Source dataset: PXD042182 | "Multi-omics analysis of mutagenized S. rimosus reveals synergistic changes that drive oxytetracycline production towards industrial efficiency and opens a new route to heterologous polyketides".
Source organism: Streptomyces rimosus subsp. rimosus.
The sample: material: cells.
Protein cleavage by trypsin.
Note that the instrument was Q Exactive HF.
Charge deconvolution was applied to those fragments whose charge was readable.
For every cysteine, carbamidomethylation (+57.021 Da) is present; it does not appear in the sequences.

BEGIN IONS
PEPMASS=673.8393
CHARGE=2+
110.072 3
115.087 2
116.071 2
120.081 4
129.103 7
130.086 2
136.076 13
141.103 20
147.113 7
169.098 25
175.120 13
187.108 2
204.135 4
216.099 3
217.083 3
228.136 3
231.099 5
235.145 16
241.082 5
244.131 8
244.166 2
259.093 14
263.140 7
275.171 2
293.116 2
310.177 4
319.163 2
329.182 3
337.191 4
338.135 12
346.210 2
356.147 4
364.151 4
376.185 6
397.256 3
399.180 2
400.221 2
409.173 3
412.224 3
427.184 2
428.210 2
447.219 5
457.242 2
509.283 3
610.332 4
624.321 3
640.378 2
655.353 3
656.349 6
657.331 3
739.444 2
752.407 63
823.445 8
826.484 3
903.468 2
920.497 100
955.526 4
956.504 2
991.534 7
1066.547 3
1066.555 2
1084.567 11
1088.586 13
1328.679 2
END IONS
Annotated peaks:
244.13	y2 +PQ
412.22	y4 +PA
655.35	y6 +SR
752.41	y7 +P
823.45	y8 +A
920.50	y9 +P
991.53	y10 +A
1088.59	y11 +P
259.09	b2 +EE
356.15	b3 +P
427.18	b4 +A
903.47	y9-17
241.08	b2-18
338.14	b3-18
409.17	b4-18
231.10	a2
141.10	internal PA-28
169.10	internal PA
337.19	internal PAPA
509.28	internal PAPSR
Proposed peptide: EEPAPAPSRPAPQ (prob. 99%)
Elemental formula: C58H91N17O20 | Theoretical neutral mass: 1345.6626 Da | Intensity explained: 63% | Cleavages seen: 8 of 12 | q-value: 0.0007 | Protein's organism: Streptomyces rimosus | Cleavage: one end was not made by the enzyme | Residues whose order the peaks leave open: S8-R9, P10-A11, P12-Q13